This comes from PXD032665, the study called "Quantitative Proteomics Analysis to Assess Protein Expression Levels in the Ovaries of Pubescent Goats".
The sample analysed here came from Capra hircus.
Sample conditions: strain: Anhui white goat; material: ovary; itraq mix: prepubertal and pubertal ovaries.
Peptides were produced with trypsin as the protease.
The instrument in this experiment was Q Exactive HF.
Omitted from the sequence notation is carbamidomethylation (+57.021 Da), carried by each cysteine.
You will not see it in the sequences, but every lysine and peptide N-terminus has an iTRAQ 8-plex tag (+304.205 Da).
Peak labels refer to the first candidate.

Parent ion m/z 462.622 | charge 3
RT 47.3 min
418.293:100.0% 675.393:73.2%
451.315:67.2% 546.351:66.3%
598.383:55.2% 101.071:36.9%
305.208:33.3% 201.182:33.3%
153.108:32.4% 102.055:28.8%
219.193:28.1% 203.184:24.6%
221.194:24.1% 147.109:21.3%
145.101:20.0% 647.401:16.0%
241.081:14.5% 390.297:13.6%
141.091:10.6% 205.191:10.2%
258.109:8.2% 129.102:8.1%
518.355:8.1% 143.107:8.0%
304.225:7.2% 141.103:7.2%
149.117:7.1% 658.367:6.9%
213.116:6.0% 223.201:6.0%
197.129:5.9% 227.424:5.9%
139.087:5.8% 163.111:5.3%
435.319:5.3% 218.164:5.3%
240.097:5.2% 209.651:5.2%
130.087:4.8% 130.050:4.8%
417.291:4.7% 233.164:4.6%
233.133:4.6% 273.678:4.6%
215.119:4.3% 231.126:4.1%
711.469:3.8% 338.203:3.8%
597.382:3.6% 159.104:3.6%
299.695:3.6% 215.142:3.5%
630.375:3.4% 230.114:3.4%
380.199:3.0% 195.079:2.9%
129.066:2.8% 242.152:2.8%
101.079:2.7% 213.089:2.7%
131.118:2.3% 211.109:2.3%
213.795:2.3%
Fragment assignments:
102.055	imm. E
305.208	cleaved tag
390.297	a1
418.293	b1
451.315	y1
518.355	a3
546.351	b3
647.401	a4
675.393	b4
711.469	y3
Putative IDs:
1. LAGEFLK	70%
2. LAGELFK	10%
3. something unlisted	20%
The peaks leave doubt about the order of one residue pair.
Observed mass: 1384.844 Da